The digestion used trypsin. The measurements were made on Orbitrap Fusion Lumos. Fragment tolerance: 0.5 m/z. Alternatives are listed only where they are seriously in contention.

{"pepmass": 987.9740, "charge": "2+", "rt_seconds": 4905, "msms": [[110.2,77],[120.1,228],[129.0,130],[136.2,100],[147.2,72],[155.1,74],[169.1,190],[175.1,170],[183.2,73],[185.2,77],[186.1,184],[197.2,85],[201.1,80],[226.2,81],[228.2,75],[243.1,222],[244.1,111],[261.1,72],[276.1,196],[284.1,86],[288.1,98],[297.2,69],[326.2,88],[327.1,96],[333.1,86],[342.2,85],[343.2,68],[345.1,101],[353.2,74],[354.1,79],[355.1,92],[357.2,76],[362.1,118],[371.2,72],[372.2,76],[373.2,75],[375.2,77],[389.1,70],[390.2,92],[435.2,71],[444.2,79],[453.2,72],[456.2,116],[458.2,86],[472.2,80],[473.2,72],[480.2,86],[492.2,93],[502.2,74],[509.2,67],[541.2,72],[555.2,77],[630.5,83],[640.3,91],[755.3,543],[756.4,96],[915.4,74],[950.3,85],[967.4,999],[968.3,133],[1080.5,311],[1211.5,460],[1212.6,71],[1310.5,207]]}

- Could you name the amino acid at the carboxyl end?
  Arginine (R)

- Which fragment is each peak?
  175.1 y1, 276.1 y2, 755.3 y7, 967.4 y9, 1080.5 y10, 1211.5 y11, 1310.5 y12, 186.1 b2, 243.1 b3, 390.2 b4, 492.2 y4-18, 950.3 y9-17, 169.1 b2-17, 372.2 b4-18, 362.1 a4, 509.2 a5, 120.1 Imm-F, 136.2 Imm-Y, 756.4 y7 iso1, 968.3 y9 iso1, 1212.6 y11 iso1

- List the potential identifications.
  1) GQGFFQVMLPDGTSAYTR - 99%

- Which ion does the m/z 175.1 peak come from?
  You are looking at y1 at m/z 175.1, which corresponds to the last residue (R), charge 1+.